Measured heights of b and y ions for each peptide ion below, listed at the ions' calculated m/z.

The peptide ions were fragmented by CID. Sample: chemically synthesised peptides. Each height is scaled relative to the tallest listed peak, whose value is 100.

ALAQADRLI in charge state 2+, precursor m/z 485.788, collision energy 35
185.1284 33 b2
245.1860 15 y2
256.1656 20 b3
258.6606 1 y4(2+)
294.1792 1 y5(2+)
358.2085 7 y6(2+)
363.6983 7 b7(2+)
384.2242 20 b4
393.7271 100 y7(2+)
401.2871 12 y3
420.2403 27 b8(2+)
450.2691 10 y8(2+)
455.2613 21 b5
516.3140 47 y4
570.2882 6 b6
587.3511 70 y5
715.4097 40 y6
726.3893 28 b7
786.4468 63 y7
839.4734 27 b8

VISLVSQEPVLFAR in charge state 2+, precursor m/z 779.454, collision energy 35
246.1561 8 y2
300.1918 7 b3
393.2245 21 y3
413.2758 9 b4
416.2398 1 y7(2+)
480.2691 1 y8(2+)
506.3085 12 y4
512.3442 21 b5
523.7851 2 y9(2+)
573.3193 3 y10(2+)
599.3763 4 b6
605.3770 2 y5
629.8613 4 y11(2+)
673.3774 15 y12(2+)
702.4297 64 y6
727.4349 13 b7
729.9194 1 y13(2+)
831.4723 49 y7
856.4775 23 b8
953.5302 2 b9
959.5309 24 y8
1046.5629 100 y9
1052.5986 7 b10
1145.6313 23 y10
1165.6827 13 b11
1258.7155 3 y11
1312.7511 10 b12
1345.7474 5 y12
1383.7882 3 b13
1458.8315 1 y13

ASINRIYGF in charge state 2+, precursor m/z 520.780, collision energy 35
159.0764 1 b2
166.0863 19 y1
223.1077 52 y2
271.6559 1 b5(2+)
272.1605 1 b3
328.1818 1 y5(2+)
328.1979 1 b6(2+)
385.2032 1 y6(2+)
386.1711 57 y3
386.2034 57 b4
409.7296 3 b7(2+)
438.2403 9 b8(2+)
441.7452 44 y7(2+)
485.2613 7 y8(2+)
499.2551 10 y4
542.3045 14 b5
655.3562 100 y5
655.3886 100 b6
769.3992 29 y6
818.4519 98 b7
875.4734 27 b8
882.4832 10 y7
969.5153 1 y8

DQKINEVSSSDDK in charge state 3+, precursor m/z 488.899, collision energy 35
147.1128 2 y1
189.0870 1 y3(2+)
243.1396 1 b4(2+)
244.0928 7 b2
262.1397 5 y2
276.1190 1 y5(2+)
300.1610 1 b5(2+)
319.6350 9 y6(2+)
364.6823 16 b6(2+)
369.1692 8 y7(2+)
372.1878 3 b3
377.1667 3 y3
414.2165 45 b7(2+)
457.7325 15 b8(2+)
464.1987 13 y4
485.2718 1 b4
490.7120 1 y9(2+)
501.2485 2 b9(2+)
547.2540 4 y10(2+)
551.2308 24 y5
599.3148 3 b5
602.2780 23 b11(2+)
611.3015 31 y11(2+)
638.2628 100 y6
659.7915 3 b12(2+)
675.3308 2 y12(2+)
728.3574 29 b6
737.3312 6 y7
827.4258 5 b7
866.3738 1 y8
914.4578 1 b8
1088.5219 1 b10
1093.5007 1 y10
1318.5757 1 b12

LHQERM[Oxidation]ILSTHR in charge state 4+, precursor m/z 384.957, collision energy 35
126.0788 1 b2(2+)
138.4134 1 y3(3+)
156.5926 6 y2(2+)
167.4240 1 y4(3+)
175.1190 7 y1
190.1080 1 b3(2+)
205.1187 2 y5(3+)
207.1164 6 y3(2+)
222.1224 1 b5(3+)
242.8134 1 y6(3+)
251.1503 44 b2
271.1342 2 b6(3+)
291.8252 1 y7(3+)
307.1745 2 y5(2+)
308.8289 2 b7(3+)
312.1779 25 y2
332.6799 3 b5(2+)
343.8589 4 y8(3+)
346.5235 4 b8(3+)
363.7165 2 y6(2+)
379.2088 2 b3
386.8731 1 y9(3+)
406.1976 18 b6(2+)
413.2256 20 y3
429.5593 49 y10(3+)
437.2342 2 y7(2+)
462.7396 78 b7(2+)
475.2456 100 y11(3+)
500.2576 58 y4
508.2514 2 b4
515.2847 2 y8(2+)
519.2817 21 b8(2+)
562.7977 10 b9(2+)
579.8060 3 y9(2+)
613.3215 5 b10(2+)
613.3416 5 y5
643.8353 3 y10(2+)
726.4257 1 y6
811.3879 1 b6
873.4611 1 y7
924.4720 1 b7
1124.5881 1 b9

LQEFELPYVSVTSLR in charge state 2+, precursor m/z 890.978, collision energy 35
288.2030 1 y2
371.1925 2 b3
375.2350 1 y3
476.2827 3 y4
511.2875 1 y9(2+)
518.2609 2 b4
575.3511 2 y5
632.3508 6 y11(2+)
647.3035 6 b5
662.3832 18 y6
705.8850 1 y12(2+)
760.3876 26 b6
761.4516 6 y7
770.4063 1 y13(2+)
834.4356 1 y14(2+)
857.4404 1 b7
924.5149 2 y8
1020.5037 2 b8
1021.5677 100 y9
1119.5721 12 b9
1134.6517 22 y10
1206.6041 2 b10
1263.6943 11 y11
1305.6725 2 b11
1406.7202 1 b12
1410.7627 8 y12
1493.7522 1 b13
1539.8053 10 y13
1606.8363 1 b14

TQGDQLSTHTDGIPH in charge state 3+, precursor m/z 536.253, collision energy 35
156.0768 1 y1
212.1212 2 y4(2+)
230.1135 14 b2
253.1295 10 y2
287.1350 1 b3
320.1585 1 y6(2+)
366.2136 1 y3
388.6879 2 y7(2+)
402.1619 2 b4
423.2350 3 y4
439.2118 2 y8(2+)
482.7278 6 y9(2+)
484.7253 2 b9(2+)
530.2205 2 b5
539.2698 1 y10(2+)
592.7626 1 b11(2+)
603.2991 6 y11(2+)
621.2733 1 b12(2+)
639.3097 3 y6
643.3046 1 b6
660.8126 4 y12(2+)
677.8153 2 b13(2+)
689.3233 100 y13(2+)
726.3417 2 b14(2+)
730.3366 1 b7
753.3526 1 y14(2+)
776.3686 1 y7
831.3843 1 b8
877.4163 1 y8
964.4483 1 y9
968.4432 1 b9
1069.4908 1 b10
1077.5323 1 y10
1184.5178 1 b11
1205.5909 1 y11
1241.5393 1 b12
1354.6233 1 b13

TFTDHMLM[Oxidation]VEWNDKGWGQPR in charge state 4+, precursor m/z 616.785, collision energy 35
175.1190 3 y1
229.1295 6 y4(2+)
249.1234 15 b2
272.1717 7 y2
276.8207 8 y7(3+)
315.1630 4 y8(3+)
322.1692 2 y5(2+)
350.1711 2 b3
353.1773 3 y9(3+)
367.1523 4 b6(2+)
400.2303 8 y3
414.7274 20 y7(2+)
415.2037 12 y10(3+)
423.6944 4 b7(2+)
457.2518 17 y4
458.2180 11 y11(3+)
465.1980 6 b4
472.2408 14 y8(2+)
491.2408 10 y12(3+)
497.2121 22 b8(2+)
529.2623 25 y9(2+)
540.2526 21 y13(3+)
546.7463 18 b9(2+)
602.2569 56 b5
607.9360 100 b15(3+)
611.2676 3 b10(2+)
621.6274 2 y15(3+)
622.3020 25 y10(2+)
643.3311 13 y5
667.3137 19 y16(3+)
686.8233 63 y11(2+)
700.3525 28 y6
704.3073 15 b11(2+)
705.6560 14 y17(3+)
731.6558 7 b18(3+)
736.3575 47 y12(2+)
761.3287 20 b12(2+)
788.3614 35 y19(3+)
809.8752 24 y13(2+)
818.8422 15 b13(2+)
828.4475 10 y7
846.3815 9 b7
866.4172 10 y14(2+)
911.4004 1 b15(2+)
931.9374 4 y15(2+)
943.4744 4 y8
993.4169 10 b8
1000.4669 1 y16(2+)
1032.9508 3 b17(2+)
1057.5173 1 y9
1092.4852 3 b9
1096.9801 1 b18(2+)
1145.5065 1 b19(2+)
1221.5278 2 b10
1243.5967 1 y10

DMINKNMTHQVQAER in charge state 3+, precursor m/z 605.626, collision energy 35
175.1190 6 y1
188.1030 1 y3(2+)
247.0747 6 b2
252.1323 1 y4(2+)
304.1616 5 y2
360.1588 3 b3
365.6957 1 y6(2+)
375.1987 6 y3
424.1937 3 b7(2+)
434.2252 10 y7(2+)
474.7175 7 b8(2+)
484.7491 9 y8(2+)
503.2572 16 y4
543.2469 24 b9(2+)
550.2693 9 y9(2+)
602.2966 1 b5
602.3256 1 y5
607.2762 1 b10(2+)
607.2908 1 y10(2+)
656.8105 4 b11(2+)
671.3383 17 y11(2+)
716.3396 5 b6
720.8398 10 b12(2+)
728.3597 100 y12(2+)
730.3842 25 y6
756.3583 6 b13(2+)
784.9017 42 y13(2+)
820.8796 12 b14(2+)
847.3801 3 b7
850.4220 3 y14(2+)
867.4431 6 y7
948.4277 3 b8
968.4908 4 y8
1085.4867 2 b9
1099.5312 1 y9
1213.5453 1 b10
1213.5742 1 y10
1312.6136 1 b11

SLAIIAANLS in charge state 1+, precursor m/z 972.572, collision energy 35
272.1605 1 b3
333.1768 1 y3
385.2445 2 b4
404.2140 1 y4
475.2511 1 y5
498.3286 4 b5
569.3657 5 b6
588.3351 3 y6
640.4028 9 b7
701.4192 1 y7
754.4457 23 b8
772.4564 1 y8
867.5298 100 b9
885.5404 1 y9